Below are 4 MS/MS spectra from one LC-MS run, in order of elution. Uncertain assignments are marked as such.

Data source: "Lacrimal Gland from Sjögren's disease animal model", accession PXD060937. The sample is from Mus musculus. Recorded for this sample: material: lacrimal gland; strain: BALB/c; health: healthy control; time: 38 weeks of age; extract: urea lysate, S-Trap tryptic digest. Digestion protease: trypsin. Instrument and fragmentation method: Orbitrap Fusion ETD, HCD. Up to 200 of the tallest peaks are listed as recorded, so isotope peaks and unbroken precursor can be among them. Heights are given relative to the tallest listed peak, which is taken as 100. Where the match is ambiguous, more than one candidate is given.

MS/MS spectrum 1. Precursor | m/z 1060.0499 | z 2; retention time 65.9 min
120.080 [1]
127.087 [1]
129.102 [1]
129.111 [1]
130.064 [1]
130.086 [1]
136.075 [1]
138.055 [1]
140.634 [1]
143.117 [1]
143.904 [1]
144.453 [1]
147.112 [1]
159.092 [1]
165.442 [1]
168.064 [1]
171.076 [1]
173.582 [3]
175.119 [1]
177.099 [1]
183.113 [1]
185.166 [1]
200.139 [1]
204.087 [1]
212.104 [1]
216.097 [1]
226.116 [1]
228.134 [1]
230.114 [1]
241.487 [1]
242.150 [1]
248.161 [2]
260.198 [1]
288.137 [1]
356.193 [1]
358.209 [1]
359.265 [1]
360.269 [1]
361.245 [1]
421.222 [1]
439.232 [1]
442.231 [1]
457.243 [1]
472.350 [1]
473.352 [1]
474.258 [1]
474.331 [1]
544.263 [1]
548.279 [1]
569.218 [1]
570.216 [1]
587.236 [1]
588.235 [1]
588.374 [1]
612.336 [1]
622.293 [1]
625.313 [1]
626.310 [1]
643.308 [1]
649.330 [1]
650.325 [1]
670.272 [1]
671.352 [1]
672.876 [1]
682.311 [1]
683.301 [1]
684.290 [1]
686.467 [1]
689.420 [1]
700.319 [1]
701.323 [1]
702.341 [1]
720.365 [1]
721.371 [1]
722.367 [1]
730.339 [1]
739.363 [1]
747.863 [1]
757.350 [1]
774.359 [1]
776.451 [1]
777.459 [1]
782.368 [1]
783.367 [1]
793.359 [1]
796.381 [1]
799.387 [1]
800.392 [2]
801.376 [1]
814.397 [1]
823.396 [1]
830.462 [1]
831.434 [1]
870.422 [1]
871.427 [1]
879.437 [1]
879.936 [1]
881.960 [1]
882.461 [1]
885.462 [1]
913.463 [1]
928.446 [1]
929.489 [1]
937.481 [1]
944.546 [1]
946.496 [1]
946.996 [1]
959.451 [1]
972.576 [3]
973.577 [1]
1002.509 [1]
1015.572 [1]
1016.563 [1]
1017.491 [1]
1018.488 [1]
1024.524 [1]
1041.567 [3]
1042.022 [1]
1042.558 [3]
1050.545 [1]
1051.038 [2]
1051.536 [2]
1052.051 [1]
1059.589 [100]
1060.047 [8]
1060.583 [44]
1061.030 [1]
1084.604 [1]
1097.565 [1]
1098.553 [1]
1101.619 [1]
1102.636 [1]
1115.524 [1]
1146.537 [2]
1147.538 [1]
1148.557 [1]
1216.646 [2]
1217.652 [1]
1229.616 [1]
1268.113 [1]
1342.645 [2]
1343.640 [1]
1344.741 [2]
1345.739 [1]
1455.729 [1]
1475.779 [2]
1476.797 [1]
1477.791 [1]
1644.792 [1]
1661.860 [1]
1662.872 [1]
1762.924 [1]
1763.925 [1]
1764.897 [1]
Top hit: NLQTWMKDEPVSTNLLTK with an M+1 precursor (confidence 99%)
Intensity explained: 21%
Backbone bonds with an ion: 16 of 17
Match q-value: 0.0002
Observed mass: 2118.085 Da (M+1 peak)
Fragment ions: {"972.576": "y9", "1216.646": "y11", "1344.741": "y12", "1146.537": "b9", "1051.038": "prec-NH3(2+)", "248.161": "y2", "1475.779": "y13", "1051.536": "prec-NH3(2+) M+1", "1342.645": "b11", "356.193": "b3", "457.243": "b4", "973.577": "y9 M+1", "200.139": "a2", "776.451": "y7", "1050.545": "prec-H2O(2+)", "1217.652": "y11 M+1", "129.102": "y1-H2O", "625.313": "b5-H2O", "147.112": "y1", "879.437": "b15(2+)", "1661.860": "y14", "1345.739": "y12 M+1", "228.134": "b2", "1017.491": "b8", "361.245": "y3", "1147.538": "b9 M+1", "1101.619": "y10", "439.232": "b4-H2O", "937.481": "y16-NH3(2+)", "1018.488": "b8 M+1", "879.936": "b15(2+) M+1", "757.350": "b13-NH3(2+)", "777.459": "y7 M+1", "1762.924": "y15", "230.114": "int QT", "1763.925": "y15 M+1", "588.374": "y5", "672.876": "y12(2+)", "1343.640": "b11 M+1", "474.331": "y4", "831.434": "y14(2+)", "622.293": "b10(2+)", "689.420": "y6", "882.461": "y15(2+) M+1", "881.960": "y15(2+)", "1084.604": "y10-NH3", "1662.872": "y14 M+1", "159.092": "imm. W", "130.086": "y1-NH3", "1644.792": "b14", "212.104": "int QT-H2O", "870.422": "b15-H2O(2+)", "242.150": "int LQ", "774.359": "b6", "216.097": "int TN", "288.137": "int TW", "612.336": "int PVSTNL"}

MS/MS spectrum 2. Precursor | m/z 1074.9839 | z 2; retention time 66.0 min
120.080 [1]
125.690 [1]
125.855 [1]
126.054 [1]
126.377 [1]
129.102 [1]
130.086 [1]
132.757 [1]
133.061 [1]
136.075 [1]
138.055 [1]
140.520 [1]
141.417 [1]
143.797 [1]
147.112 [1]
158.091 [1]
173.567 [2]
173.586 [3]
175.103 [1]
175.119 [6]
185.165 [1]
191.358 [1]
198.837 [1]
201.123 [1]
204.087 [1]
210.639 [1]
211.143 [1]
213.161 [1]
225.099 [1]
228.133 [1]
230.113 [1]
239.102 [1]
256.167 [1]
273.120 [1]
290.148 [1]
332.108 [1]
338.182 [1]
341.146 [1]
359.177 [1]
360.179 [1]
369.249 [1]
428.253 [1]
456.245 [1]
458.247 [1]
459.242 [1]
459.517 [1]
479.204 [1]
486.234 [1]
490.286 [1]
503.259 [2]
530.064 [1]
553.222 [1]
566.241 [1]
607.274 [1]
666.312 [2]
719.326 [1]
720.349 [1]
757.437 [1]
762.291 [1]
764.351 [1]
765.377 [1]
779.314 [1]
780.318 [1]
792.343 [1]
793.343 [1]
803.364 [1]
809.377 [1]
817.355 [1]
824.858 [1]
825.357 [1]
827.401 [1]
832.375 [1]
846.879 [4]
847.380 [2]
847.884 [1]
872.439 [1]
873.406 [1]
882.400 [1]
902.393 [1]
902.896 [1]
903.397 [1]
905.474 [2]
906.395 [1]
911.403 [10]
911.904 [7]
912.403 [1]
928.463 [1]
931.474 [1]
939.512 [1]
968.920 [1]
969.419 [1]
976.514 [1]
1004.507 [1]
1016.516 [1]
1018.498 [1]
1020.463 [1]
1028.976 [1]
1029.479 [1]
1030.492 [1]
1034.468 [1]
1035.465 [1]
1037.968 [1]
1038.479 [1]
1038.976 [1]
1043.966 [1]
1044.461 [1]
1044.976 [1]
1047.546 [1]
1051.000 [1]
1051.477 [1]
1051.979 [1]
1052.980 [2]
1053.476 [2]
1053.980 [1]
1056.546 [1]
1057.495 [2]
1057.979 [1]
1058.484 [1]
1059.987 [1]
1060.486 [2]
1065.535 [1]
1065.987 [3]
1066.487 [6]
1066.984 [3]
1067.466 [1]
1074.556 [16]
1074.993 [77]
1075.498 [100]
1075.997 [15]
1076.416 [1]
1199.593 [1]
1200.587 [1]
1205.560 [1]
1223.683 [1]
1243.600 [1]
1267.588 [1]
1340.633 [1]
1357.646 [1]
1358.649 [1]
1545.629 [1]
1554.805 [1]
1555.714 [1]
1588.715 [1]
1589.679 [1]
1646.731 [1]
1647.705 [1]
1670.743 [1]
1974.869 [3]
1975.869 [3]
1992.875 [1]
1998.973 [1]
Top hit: none found
Observed mass: 2147.953 Da

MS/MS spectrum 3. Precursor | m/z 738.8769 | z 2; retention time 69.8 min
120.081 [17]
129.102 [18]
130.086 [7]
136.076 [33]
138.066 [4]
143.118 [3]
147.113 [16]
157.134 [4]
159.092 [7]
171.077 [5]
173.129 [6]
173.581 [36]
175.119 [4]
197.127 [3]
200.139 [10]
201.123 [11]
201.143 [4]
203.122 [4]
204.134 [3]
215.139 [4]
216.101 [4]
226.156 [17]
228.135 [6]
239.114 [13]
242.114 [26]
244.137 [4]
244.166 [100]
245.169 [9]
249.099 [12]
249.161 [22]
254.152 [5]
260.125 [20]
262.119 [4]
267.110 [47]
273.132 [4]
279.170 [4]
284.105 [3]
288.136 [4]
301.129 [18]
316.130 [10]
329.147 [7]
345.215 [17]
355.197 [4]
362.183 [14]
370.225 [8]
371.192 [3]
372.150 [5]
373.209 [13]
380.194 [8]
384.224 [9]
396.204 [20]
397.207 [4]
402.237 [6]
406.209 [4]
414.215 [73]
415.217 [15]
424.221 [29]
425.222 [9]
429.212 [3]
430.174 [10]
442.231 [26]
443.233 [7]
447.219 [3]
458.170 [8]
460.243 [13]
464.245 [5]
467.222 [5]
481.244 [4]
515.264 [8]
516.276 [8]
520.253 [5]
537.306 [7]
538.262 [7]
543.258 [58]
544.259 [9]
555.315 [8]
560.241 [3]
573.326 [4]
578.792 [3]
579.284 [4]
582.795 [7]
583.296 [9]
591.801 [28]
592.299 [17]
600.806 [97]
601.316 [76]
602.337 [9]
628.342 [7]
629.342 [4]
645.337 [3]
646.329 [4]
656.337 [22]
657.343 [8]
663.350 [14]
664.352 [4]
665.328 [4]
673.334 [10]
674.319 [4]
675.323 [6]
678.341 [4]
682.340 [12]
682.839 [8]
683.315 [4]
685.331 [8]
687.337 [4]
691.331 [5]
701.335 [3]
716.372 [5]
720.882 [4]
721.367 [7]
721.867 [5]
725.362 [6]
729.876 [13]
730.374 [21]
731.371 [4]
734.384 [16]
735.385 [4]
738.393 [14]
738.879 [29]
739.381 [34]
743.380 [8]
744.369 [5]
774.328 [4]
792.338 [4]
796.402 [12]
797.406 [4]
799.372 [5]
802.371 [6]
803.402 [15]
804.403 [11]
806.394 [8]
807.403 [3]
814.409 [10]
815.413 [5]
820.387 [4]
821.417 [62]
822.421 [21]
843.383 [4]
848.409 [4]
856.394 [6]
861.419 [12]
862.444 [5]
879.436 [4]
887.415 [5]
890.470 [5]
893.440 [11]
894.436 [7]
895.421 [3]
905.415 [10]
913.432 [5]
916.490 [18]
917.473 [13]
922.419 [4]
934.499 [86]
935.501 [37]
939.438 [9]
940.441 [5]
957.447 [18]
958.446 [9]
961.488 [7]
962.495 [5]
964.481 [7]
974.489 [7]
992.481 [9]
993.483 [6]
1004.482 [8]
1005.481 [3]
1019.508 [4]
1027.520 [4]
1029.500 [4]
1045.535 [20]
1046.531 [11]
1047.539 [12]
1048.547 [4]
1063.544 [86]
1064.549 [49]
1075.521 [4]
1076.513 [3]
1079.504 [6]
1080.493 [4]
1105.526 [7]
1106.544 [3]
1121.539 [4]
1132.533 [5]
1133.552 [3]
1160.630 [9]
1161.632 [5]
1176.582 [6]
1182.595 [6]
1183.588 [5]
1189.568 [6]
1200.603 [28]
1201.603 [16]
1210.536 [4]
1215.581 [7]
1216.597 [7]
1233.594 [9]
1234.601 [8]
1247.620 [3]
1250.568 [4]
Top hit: LYHELSAFNGTPK (confidence 99%)
Intensity explained: 65%
Backbone bonds with an ion: 12 of 12
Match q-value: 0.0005
Observed mass: 1475.739 Da
Fragment ions: {"244.166": "y2", "600.806": "y11(2+)", "934.499": "y9", "1063.544": "y10", "414.215": "b3", "821.417": "y8", "543.258": "b4", "1064.549": "y10 M+1", "267.110": "int HE", "935.501": "y9 M+1", "739.381": "prec(2+) M+1", "136.076": "imm. Y", "738.879": "prec(2+)", "591.801": "y11-H2O(2+)", "1200.603": "y11", "249.161": "a2", "656.337": "b5", "730.374": "prec-NH3(2+)", "822.421": "y8 M+1", "1045.535": "y10-H2O", "396.204": "b3-H2O", "129.102": "y1-H2O", "301.129": "int YH", "916.490": "y9-H2O", "592.299": "y11-H2O(2+) M+1", "120.081": "imm. F", "226.156": "y2-H2O", "345.215": "y3", "147.113": "y1", "734.384": "y7", "1201.603": "y11 M+1", "803.402": "y8-H2O", "415.217": "b3 M+1", "362.183": "int HEL-H2O", "663.350": "y6", "239.114": "int HE-CO", "729.876": "prec-H2O(2+)", "917.473": "y9-NH3", "796.402": "b7-H2O", "249.099": "int HE-H2O", "682.340": "y12(2+)", "1047.539": "y10-H2O M+2", "201.123": "int LS", "804.403": "y8-H2O M+1", "1046.531": "y10-H2O M+1", "673.334": "y12-H2O(2+)", "430.174": "int YHE", "814.409": "b7", "245.169": "y2 M+1", "544.259": "b4 M+1", "1233.594": "b11", "384.224": "y4-H2O", "380.194": "int HEL", "516.276": "y5", "657.343": "b5 M+1", "1234.601": "b11 M+1", "682.839": "y12(2+) M+1", "515.264": "a4", "743.380": "b6", "961.488": "b8", "130.086": "y1-NH3", "538.262": "b9(2+)", "1215.581": "b11-H2O", "1182.595": "y11-H2O", "402.237": "y4", "173.129": "int LS-CO", "725.362": "b6-H2O", "815.413": "b7 M+1", "1132.533": "b10", "962.495": "b8 M+1", "716.372": "y7-H2O", "797.406": "b7-H2O M+1", "1048.547": "y10-H2O M+3", "735.385": "y7 M+1", "1075.521": "b9", "646.329": "y6-NH3", "397.207": "b3-H2O M+1", "481.244": "b8(2+)", "664.352": "y6 M+1", "262.119": "int FN", "645.337": "y6-H2O"}

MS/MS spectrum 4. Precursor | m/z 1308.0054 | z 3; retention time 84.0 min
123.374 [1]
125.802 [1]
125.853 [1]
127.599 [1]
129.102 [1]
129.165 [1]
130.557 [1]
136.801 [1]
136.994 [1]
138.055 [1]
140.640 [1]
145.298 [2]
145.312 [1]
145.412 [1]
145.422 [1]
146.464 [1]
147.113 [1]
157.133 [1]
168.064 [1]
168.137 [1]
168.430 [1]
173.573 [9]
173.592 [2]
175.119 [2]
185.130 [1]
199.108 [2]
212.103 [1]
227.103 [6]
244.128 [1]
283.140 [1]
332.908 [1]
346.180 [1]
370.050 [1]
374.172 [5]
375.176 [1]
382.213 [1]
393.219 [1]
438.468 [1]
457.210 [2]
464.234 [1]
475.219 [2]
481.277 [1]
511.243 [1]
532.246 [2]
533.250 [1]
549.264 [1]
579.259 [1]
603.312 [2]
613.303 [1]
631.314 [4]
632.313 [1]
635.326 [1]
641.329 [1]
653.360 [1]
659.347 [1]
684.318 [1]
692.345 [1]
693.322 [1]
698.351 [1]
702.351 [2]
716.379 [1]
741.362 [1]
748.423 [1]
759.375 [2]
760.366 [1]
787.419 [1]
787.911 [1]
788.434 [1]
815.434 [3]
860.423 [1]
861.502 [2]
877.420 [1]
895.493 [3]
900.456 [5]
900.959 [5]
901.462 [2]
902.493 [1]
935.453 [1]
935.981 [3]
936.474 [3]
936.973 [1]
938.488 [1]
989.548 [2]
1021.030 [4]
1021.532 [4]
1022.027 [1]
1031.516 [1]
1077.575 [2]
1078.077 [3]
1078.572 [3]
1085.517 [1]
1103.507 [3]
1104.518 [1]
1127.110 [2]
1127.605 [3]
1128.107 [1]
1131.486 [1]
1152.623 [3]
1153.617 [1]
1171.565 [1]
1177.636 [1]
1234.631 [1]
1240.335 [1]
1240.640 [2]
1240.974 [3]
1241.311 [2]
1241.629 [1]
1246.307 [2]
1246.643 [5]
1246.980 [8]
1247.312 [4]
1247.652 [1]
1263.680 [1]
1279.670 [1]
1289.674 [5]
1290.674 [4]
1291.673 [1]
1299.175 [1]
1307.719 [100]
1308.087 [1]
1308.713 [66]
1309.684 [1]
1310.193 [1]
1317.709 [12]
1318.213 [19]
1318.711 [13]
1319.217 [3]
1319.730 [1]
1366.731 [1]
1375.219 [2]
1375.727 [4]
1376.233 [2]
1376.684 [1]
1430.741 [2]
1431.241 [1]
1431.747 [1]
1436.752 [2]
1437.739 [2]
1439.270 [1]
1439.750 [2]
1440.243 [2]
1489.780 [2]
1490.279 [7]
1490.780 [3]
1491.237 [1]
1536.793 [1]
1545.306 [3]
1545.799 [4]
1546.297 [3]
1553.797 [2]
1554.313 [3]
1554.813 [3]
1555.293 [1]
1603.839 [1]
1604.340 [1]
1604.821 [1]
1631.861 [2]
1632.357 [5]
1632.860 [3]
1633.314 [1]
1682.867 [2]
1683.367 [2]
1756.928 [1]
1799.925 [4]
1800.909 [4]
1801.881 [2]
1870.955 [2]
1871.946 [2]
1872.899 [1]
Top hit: ALPEFTGVQTQDPNAVVIGLAPEHFHYQLLNQAFR with an M+1 precursor (confidence 50%); ALPEFTGVQTQ[Deamidated]DPNAVVIGLAPEHFHYQLLNQAFR (confidence 30%); ALPEFTGVQ[Deamidated]TQDPNAVVIGLAPEHFHYQLLNQAFR (confidence 5%)
Observed mass: 3920.994 Da (M+1 peak)
Fragment ions under the best match: {"1318.213": "y23(2+) M+1", "1318.711": "y23(2+) M+2", "1317.709": "y23(2+)", "1246.980": "y33(3+) M+2", "1490.279": "y26(2+) M+1", "1246.643": "y33(3+) M+1", "374.172": "int PEF", "1632.357": "y29(2+) M+1", "1289.674": "y10", "900.959": "y14(2+) M+1", "900.456": "y14(2+)", "1021.532": "y17(2+) M+1", "1799.925": "y14", "631.314": "int PEFTGV", "1021.030": "y17(2+)", "1545.799": "y27-NH3(2+) M+1", "1290.674": "y10 M+1", "1375.727": "y24(2+) M+1", "1247.312": "y33(3+) M+3", "1490.780": "y26(2+) M+2", "1078.572": "y18(2+) M+2", "1319.217": "y23(2+) M+3", "1546.297": "y27-NH3(2+) M+2", "935.981": "y15(2+)", "1632.860": "y29(2+) M+2", "1152.623": "y9", "1078.077": "y18(2+) M+1", "1127.605": "y19(2+) M+1", "1545.306": "y27-NH3(2+)", "815.434": "b8", "1489.780": "y26(2+)", "989.548": "y8", "1376.233": "y24(2+) M+2", "475.219": "int PEFT", "1631.861": "y29(2+)", "1077.575": "y18(2+)", "1436.752": "y11", "532.246": "int PEFTG", "1127.110": "y19(2+)", "901.462": "y14(2+) M+2", "1375.219": "y24(2+)", "175.119": "y1", "1870.955": "y15", "1871.946": "y15 M+1", "1553.797": "y27(2+)", "1430.741": "y25-NH3(2+)", "861.502": "y7", "1246.307": "y33(3+)", "1153.617": "y9 M+1", "1291.673": "y10 M+2", "1376.684": "b26-NH3(2+)", "748.423": "y6", "1366.731": "y24-NH3(2+)", "1022.027": "y17(2+) M+2", "481.277": "int PNAVV", "1439.270": "y25(2+)", "1431.747": "y25-NH3(2+) M+2", "1431.241": "y25-NH3(2+) M+1", "382.213": "int PNAV", "716.379": "b7", "1128.107": "y19(2+) M+2", "1234.631": "b24-NH3(2+)", "659.347": "b6", "787.419": "y12(2+)", "283.140": "int PNA", "635.326": "y5", "632.313": "int PEFTGV M+1", "641.329": "b6-H2O", "393.219": "y3", "698.351": "b7-H2O", "157.133": "a2", "375.176": "int PEF M+1", "533.250": "int PEFTG M+1", "185.130": "b2"}